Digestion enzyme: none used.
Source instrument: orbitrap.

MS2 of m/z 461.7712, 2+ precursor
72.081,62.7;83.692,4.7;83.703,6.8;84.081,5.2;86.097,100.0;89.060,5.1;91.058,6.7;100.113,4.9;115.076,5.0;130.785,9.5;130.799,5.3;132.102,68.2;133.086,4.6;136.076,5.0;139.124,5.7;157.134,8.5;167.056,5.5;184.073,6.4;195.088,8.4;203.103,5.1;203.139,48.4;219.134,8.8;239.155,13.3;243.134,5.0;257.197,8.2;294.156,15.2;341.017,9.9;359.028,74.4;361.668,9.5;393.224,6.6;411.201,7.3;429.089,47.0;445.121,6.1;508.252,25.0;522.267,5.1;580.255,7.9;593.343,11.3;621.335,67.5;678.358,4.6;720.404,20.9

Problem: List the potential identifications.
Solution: GHVVDIVAL [0.99]

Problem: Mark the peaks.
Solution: 72.081 immonium V; 86.097 immonium L/I; 132.102 y1; 195.088 b2; 203.139 y2; 294.156 b3; 393.224 b4; 508.252 b5; 593.343 a6; 621.335 b6; 720.404 b7